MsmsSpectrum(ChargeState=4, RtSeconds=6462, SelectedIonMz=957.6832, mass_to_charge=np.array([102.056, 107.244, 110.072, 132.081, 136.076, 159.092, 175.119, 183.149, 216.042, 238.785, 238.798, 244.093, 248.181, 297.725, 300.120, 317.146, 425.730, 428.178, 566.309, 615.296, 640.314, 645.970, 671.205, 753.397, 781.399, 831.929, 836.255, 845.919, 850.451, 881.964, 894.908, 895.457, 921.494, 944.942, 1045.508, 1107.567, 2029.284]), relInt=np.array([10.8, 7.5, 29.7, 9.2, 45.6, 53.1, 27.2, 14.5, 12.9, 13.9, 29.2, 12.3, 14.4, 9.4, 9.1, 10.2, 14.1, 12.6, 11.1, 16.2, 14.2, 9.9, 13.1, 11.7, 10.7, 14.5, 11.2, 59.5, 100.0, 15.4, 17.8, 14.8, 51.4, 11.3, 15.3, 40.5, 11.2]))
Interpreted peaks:
175.119 y1 +R
640.314 y5
753.397 y6 +L
850.451 y7 +P
425.730 y7²⁺
921.494 y8 +A
1107.567 y9 +W
615.296 b7²⁺
894.908 b12²⁺
566.309 b7-H3PO4²⁺
781.399 b11-H3PO4²⁺
845.919 b12-H3PO4²⁺
895.457 b13-H3PO4²⁺
244.093 internal DQ
300.120 internal PSD
428.178 internal PSDQ
671.205 internal PSDQY(+79.97)
102.056 immonium E
110.072 immonium H
136.076 immonium Y
159.092 immonium W
216.042 immonium Y(ph)
Likeliest peptide: (+229.16)-RLRS(+79.97)YEDMIGEEVPSDQY(+79.97)YWAPLAQHER
How sure: 45%
Alternative assignments: (+229.16)-RLRS(+79.97)YEDMIGEEVPSDQYY(+79.97)WAPLAQHER - 25%; (+229.16)-RLRS(+79.97)YEDMIGEEVPS(+79.97)DQYYWAPLAQHER - 20%
Localization is not certain.
Taxon: Homo sapiens
Precursor neutral mass: 3826.704 Da

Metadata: The sample originates from Homo sapiens. Experimental condition: material: epithelial cells; health: HER2-positive breast cancer; extract: phosphotyrosine immunoprecipitation and IMAC phosphopeptide enrichment. The digest was prepared with trypsin. How were the spectra acquired? On Q Exactive, using HCD.